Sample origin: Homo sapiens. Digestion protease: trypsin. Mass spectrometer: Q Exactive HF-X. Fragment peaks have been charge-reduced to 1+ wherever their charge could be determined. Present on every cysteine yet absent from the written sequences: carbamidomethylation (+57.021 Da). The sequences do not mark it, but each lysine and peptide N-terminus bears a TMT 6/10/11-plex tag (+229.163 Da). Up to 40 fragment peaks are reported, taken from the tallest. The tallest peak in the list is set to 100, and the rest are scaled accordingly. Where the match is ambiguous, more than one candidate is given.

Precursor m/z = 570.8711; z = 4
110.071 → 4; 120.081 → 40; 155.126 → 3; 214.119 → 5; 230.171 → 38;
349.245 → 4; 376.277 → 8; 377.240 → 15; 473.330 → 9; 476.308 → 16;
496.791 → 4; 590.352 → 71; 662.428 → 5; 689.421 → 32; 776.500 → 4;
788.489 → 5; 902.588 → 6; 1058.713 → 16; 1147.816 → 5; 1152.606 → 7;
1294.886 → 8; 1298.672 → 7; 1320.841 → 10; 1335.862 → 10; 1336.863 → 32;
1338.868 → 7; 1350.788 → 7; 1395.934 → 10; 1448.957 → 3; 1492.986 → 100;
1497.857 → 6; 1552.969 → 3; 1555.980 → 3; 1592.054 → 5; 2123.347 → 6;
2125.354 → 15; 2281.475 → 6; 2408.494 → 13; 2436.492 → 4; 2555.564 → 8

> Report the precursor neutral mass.
Mass (neutral) 2279.455 Da, computed as (m/z − 1.00728) × 4.

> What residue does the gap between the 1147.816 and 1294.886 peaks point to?
The gap is 147.070, which matches phenylalanine (F), residue mass 147.068.

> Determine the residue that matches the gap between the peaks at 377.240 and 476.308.
Subtraction gives 99.068, which matches the residue mass of valine (V) (99.068).

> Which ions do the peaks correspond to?
* 1492.986 = y7
* 590.352 = b3
* 120.081 = imm(F)
* 230.171 = tag ion
* 689.421 = b4
* 476.308 = b2
* 377.240 = b1
* 1395.934 = y6
* 1294.886 = y5
* 376.277 = y1
* 1592.054 = y8
* 1147.816 = y4
* 788.489 = b5
* 214.119 = internal VN
* 349.245 = a1

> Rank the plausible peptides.
FVNVVPTFGKKK, probability 99%

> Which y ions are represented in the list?
y1, y4, y5, y6, y7 and y8.

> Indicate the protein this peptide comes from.
Ubiquitin-like FUBI-ribosomal protein eS30 fusion protein (FAU, P62861), residues 116 to 127.

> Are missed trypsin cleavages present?
No cut occurred after K10 and K11, so the count is 2.

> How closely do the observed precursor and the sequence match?
The computed m/z is 570.8708; the error is therefore +0.5 ppm.